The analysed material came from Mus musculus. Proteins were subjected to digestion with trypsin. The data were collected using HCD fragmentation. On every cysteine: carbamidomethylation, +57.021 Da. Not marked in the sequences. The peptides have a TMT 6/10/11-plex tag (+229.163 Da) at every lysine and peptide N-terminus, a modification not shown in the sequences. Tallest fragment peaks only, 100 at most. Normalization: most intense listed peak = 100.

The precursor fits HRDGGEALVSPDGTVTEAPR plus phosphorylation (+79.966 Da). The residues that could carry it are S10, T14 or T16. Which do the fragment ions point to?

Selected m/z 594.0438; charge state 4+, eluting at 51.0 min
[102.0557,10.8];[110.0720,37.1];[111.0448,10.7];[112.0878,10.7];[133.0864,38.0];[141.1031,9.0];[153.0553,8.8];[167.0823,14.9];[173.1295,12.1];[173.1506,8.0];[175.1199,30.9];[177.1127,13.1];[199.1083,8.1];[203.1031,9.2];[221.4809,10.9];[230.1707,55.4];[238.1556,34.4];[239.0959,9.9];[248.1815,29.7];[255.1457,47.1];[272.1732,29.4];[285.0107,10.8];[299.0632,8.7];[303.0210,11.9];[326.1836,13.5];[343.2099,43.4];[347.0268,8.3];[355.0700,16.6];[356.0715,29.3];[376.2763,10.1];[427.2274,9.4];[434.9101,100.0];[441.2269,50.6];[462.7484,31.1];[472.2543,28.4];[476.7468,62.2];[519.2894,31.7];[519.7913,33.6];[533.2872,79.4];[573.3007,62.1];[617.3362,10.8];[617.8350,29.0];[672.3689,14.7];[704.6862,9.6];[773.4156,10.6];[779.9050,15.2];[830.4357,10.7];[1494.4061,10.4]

y7 at 773.4156 and y8 at 830.4357 can be matched with the modification on S10, but not with it on T14. S10 fits y5 at 573.3007, y6 at 672.3689 and y8 at 830.4357; the alternative, T16, fails to. It is on S10, making the peptide HRDGGEALVS[Phospho]PDGTVTEAPR.

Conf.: 99%
Assignments:
102.0557: immonium E
110.0720: immonium H
112.0878: immonium R-NH3
175.1199: y1
230.1707: tag ion
255.1457: y2-NH3
272.1732: y2
326.1836: y3-NH3
343.2099: y3
441.2269: b6 2+
472.2543: y4
476.7468: b7 2+
533.2872: b8 2+
573.3007: y5
617.3362: b10-H3PO4 2+
672.3689: y6
773.4156: y7
830.4357: y8